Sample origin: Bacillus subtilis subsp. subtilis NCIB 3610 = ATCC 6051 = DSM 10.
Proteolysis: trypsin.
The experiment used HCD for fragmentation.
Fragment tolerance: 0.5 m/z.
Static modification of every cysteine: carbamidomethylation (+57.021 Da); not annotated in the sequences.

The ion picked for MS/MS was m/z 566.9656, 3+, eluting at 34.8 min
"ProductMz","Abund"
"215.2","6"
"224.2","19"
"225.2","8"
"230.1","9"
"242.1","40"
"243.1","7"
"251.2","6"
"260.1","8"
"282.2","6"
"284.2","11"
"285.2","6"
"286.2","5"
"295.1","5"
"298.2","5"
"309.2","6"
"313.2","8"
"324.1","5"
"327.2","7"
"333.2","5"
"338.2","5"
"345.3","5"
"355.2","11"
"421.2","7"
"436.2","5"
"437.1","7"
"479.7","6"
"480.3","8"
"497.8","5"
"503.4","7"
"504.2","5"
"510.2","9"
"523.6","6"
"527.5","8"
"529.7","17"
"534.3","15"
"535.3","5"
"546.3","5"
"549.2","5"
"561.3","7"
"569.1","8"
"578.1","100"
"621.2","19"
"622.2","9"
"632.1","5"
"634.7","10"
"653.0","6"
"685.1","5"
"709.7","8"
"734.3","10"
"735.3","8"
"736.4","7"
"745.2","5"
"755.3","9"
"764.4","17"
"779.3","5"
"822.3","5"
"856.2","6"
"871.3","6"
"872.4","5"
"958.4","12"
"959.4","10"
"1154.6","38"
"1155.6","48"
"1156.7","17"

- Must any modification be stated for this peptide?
  None.

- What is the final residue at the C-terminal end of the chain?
  The residue is lysine (K).

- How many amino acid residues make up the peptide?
  The peptide has 16 residues.

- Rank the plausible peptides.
  TAGTTIPVSHISSNWK
Confidence: 0.99

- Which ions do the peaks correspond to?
  224.2 y3++
230.1 b3+
333.2 y2+
436.2 y7++
479.7 y8++
529.7 y9++
534.3 y4+
535.3 y4+ isotope
578.1 y10++
621.2 y5+
622.2 y5+ isotope
634.7 y11++
734.3 y6+
764.4 y14++
871.3 y7+
958.4 y8+
1154.6 y10+

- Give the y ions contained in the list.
  y2, y3, y4, y5, y6, y7, y8, y9, y10, y11 and y14.